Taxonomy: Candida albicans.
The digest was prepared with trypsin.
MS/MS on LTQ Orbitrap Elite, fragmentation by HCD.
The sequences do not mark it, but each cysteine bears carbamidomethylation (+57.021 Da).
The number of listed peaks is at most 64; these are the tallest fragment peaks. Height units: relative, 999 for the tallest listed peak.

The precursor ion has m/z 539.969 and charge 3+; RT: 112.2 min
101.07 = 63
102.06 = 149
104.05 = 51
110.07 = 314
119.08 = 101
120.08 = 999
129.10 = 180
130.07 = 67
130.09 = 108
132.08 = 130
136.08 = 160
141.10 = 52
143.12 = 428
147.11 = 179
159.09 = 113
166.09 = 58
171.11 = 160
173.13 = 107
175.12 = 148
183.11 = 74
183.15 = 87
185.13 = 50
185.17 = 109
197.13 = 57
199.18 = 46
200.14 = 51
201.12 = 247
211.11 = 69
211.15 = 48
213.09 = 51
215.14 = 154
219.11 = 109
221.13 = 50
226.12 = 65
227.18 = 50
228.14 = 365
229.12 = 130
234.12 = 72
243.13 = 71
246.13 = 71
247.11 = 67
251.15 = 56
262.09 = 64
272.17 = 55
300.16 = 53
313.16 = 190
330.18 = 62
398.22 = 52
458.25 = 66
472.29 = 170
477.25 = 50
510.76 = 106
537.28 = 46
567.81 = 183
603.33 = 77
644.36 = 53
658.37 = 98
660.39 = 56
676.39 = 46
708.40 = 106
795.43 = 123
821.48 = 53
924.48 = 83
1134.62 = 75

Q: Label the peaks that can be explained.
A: 175.12 y1 +R, 472.29 y4 +PSL, 658.37 y5 +W, 795.43 y6 +H, 398.22 y6++, 924.48 y7 +E, 1134.62 y9 +PL, 567.81 y9++, 603.33 y10++ +A, 171.11 b2 +AV, 300.16 b3 +E, 228.14 y4-NH3++, 143.12 a2, 477.25 internal PLEH, 102.06 immonium E, 110.07 immonium H, 159.09 immonium W

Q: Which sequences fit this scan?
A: AVEIAPLEHWPSLR
Confidence: high, 99%

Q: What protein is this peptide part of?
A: Diphosphomevalonate decarboxylase (MVD, A0A1D8PC43), residues 177 to 190.

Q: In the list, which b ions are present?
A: b2 and b3.